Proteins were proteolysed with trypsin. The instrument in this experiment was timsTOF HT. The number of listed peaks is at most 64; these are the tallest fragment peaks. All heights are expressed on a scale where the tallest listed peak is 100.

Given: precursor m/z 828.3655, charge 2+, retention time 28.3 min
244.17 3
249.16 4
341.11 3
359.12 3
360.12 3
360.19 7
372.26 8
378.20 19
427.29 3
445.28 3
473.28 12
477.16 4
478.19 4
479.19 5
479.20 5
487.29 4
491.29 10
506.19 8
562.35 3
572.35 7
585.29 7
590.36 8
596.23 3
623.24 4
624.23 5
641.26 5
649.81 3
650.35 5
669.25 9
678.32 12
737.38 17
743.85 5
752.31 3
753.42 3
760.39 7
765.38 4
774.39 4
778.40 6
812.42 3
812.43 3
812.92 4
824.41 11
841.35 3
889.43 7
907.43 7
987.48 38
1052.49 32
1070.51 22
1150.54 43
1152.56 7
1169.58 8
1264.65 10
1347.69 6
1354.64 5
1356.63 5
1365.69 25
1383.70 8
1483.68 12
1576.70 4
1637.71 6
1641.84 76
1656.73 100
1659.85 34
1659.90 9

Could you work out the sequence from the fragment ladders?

Given a precursor m/z of 828.3655 and a charge of 2+, the neutral mass equals 1654.716 Da.

y ladder, starting at 19.018 for water plus a proton, read from the C-terminus:
y2 244.17: +225.15 = a gap consistent with K + P
y3 372.26: +128.09 = K
y4 487.29: +115.03 = D
y5 650.35: +163.06 = Y
y6 737.38: +87.03 = S
y7 824.41: +87.03 = S
y8 987.48: +163.07 = Y
y9 1150.54: +163.06 = Y
y11 1354.64: +204.10 = a gap consistent with F + G
y12 1483.68: +129.04 = E
Interval from the last y ion to the full peptide (MH+): 172.04 = a gap consistent with D + G

From the N-terminus, the b series, with one proton (1.007) as its origin:
b ion 359.12: +358.11 = an unassigned stretch
b ion 506.19: +147.07 = F
b ion 669.25: +163.06 = Y

Between the cleavages of b 359.12 and y 1354.64, by the precursor mass: 57.03 = G

Reading, N- to C-terminus: (172.04 Da)EGFYYSSYDK(225.15 Da) (unresolved stretches are given as masses).

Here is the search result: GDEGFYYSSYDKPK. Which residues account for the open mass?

172.04 = GD (calculated 172.048)
225.15 = PK (calculated 225.148)
Calculated mass 1654.715 Da; observed 1654.716 Da.

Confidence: almost certain
Assignments:
  244.17 y2 +PK
  372.26 y3 +K
  487.29 y4 +D
  650.35 y5 +Y
  737.38 y6 +S
  824.41 y7 +S
  987.48 y8 +Y
  1150.54 y9 +Y
  1354.64 y11 +GF
  1483.68 y12 +E
  359.12 b4
  506.19 b5 +F
  669.25 b6 +Y
  341.11 b4-H2O
  478.19 a5
  641.26 a6